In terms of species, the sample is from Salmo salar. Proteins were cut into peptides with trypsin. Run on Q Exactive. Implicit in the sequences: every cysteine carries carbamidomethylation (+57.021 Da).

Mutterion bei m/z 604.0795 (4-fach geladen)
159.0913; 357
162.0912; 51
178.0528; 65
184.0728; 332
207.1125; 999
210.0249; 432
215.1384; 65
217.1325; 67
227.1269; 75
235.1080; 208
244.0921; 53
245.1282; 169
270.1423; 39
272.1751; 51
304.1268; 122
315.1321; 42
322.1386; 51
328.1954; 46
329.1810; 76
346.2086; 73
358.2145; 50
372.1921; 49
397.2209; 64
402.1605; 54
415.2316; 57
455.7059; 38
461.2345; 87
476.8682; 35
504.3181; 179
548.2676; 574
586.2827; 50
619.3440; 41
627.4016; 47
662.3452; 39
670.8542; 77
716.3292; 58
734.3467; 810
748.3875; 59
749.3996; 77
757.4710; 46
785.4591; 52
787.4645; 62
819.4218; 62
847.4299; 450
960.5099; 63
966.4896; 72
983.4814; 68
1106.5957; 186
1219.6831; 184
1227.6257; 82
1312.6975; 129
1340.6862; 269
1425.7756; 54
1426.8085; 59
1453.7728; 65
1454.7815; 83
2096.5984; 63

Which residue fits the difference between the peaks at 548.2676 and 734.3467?
The residue matching the gap of 186.0791 is tryptophan (W), residue mass 186.0793.

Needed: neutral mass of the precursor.
Neutral mass: 2412.289 Da; formula: (m/z − 1.00728) × 4.

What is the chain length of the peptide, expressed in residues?
Residue count: 21.

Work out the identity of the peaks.
346.2086 y3 | 461.2345 y4 | 548.2676 y5 | 734.3467 y6 | 847.4299 y7 | 960.5099 y8 | 235.1080 b2 | 322.1386 b3 | 983.4814 b9 | 1227.6257 b11 | 1340.6862 b12 | 670.8542 b12^2+ | 1453.7728 b13 | 328.1954 y3-18 | 329.1810 y3-17 | 716.3292 y6-18 | 304.1268 b3-18 | 662.3452 b12-17^2+ | 207.1125 a2 | 1312.6975 a12 | 217.1325 int(PF-28) | 244.0921 int(DQ) | 245.1282 int(PF) | 315.1321 int(DQA) | 358.2145 int(PFL) | 402.1605 int(SDQA) | 159.0913 imm(W) | 1454.7815 b13 isotope

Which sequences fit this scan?
SFSSFSALRPFLIILWSDQAK
Confidence in the match: 99%